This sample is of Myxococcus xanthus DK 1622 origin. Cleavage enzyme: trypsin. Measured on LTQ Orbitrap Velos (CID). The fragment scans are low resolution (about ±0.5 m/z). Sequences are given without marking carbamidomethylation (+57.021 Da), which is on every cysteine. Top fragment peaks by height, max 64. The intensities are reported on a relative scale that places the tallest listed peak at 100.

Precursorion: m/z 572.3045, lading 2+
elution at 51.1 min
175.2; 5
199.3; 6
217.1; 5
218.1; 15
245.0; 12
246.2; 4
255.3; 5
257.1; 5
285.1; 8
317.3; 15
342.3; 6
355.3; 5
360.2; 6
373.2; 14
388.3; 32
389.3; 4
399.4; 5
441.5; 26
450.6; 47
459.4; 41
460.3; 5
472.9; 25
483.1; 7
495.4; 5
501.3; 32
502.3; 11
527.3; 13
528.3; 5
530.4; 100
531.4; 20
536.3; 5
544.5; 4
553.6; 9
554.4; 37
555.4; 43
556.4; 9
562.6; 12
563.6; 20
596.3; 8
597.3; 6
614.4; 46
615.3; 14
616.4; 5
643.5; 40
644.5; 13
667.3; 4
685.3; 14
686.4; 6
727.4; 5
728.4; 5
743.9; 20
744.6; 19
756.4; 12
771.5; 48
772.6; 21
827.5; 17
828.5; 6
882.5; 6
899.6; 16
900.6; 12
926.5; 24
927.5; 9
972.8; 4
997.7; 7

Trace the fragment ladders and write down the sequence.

Taking the precursor at m/z 572.3045 with its charge of 2+, we get a neutral mass of 1142.594 Da.

y series, C-terminal end first, starting from the mass of water plus a proton (19.018):
y2 218.1: +199.1 = tentatively A + K/Q, order unknown
y3 317.3: +99.2 = V
y4 388.3: +71.0 = A
y5 459.4: +71.1 = A
y6 530.4: +71.0 = A
y7 643.5: +113.1 = L/I
y8 771.5: +128.0 = K/Q
y9 899.6: +128.1 = K/Q
The gap from the last y ion to the whole peptide (MH+) is 244.0, which corresponds to tentatively D + E, or F + P, or L/I + M, or M(+15.99) + P, order unknown

b fragments, read from the N-terminus, starting with one proton (1.007):
b2 245.0: +244.0 = tentatively D + E, or F + P, or L/I + M, or M(+15.99) + P, order unknown
b3 373.2: +128.2 = K/Q
b4 501.3: +128.1 = K/Q
b5 614.4: +113.1 = L/I
b6 685.3: +70.9 = A
b7 756.4: +71.1 = A
b8 827.5: +71.1 = A
b9 926.5: +99.0 = V
Interval from the last b ion to the full peptide (MH+ less H2O): 199.1 = tentatively A + K/Q, order unknown

Result: [gap 244.0](K/Q)(K/Q)LAAAV[gap 199.1], incomplete where a mass is shown. Leu and Ile weigh the same, so both are written L.

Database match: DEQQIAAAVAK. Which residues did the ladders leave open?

Gap 244.0 -> DE (244.070)
Gap 199.1 -> AK (199.132)
The peptide's calculated mass is 1142.593 Da.

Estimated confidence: confident, 99%
Annotated peaks: [(217.1, "a2"), (218.1, "y2"), (245.0, "b2"), (317.3, "y3"), (355.3, "b3-H2O"), (373.2, "b3"), (388.3, "y4"), (389.3, "y4 isotope"), (450.6, "y9++"), (459.4, "y5"), (460.3, "y5 isotope"), (501.3, "b4"), (502.3, "b4 isotope"), (530.4, "y6"), (531.4, "y6 isotope"), (563.6, "prec-H2O++"), (596.3, "b5-H2O"), (614.4, "b5"), (615.3, "b5 isotope"), (643.5, "y7"), (644.5, "y7 isotope"), (667.3, "b6-H2O"), (685.3, "b6"), (686.4, "b6 isotope"), (756.4, "b7"), (771.5, "y8"), (772.6, "y8 isotope"), (827.5, "b8"), (828.5, "b8 isotope"), (882.5, "y9-NH3"), (899.6, "y9"), (926.5, "b9"), (927.5, "b9 isotope")]